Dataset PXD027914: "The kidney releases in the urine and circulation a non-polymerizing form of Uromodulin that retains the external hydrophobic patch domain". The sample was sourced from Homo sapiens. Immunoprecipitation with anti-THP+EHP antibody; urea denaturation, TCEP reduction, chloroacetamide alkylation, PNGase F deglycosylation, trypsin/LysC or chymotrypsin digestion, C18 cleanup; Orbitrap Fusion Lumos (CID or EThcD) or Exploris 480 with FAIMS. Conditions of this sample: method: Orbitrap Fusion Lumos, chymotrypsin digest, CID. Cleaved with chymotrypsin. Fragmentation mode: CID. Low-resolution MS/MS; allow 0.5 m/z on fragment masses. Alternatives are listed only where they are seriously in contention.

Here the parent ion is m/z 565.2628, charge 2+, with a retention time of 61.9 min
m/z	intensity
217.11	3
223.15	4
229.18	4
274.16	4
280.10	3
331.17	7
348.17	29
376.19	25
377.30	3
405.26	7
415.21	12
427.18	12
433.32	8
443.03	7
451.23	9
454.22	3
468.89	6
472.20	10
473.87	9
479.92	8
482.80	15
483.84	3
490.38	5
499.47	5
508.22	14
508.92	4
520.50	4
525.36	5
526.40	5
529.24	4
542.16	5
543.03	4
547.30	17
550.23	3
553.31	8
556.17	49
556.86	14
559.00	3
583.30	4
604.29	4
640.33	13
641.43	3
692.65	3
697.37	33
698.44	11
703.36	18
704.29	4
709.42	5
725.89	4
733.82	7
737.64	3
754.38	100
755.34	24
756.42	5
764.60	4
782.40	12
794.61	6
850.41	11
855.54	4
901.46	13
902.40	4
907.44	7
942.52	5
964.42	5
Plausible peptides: {"GGGGFGGGRFGGF": "confident"}
Formula: C51H68N16O14 | Calculated mass: 1128.5101 Da | Precursor error: +0.8 ppm | Explained intensity: 74% | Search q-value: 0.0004 | Organism: Homo sapiens | Residues the ladder does not order: none
Annotation: y2 (223.15), b4 (229.18), y3 (280.10), a5 (348.17), b5 (376.19), b5 13C (377.30), a6 (405.26), b6-18 (415.21), y4 (427.18), b6 (433.32), y9^2+ (451.23), b7-18 (472.20), y10^2+ (479.92), b12^2+ (482.80), y11^2+ (508.22), b8-18 (529.24), b8 (547.30), precursor-18^2+ (556.17), y5 (583.30), y6 (640.33), y6 13C (641.43), y7 (697.37), y7 13C (698.44), b9 (703.36), b9 13C (704.29), y8 (754.38), y8 13C (755.34), b10 (850.41), y9 (901.46), y9 13C (902.40), b11 (907.44), b12 (964.42)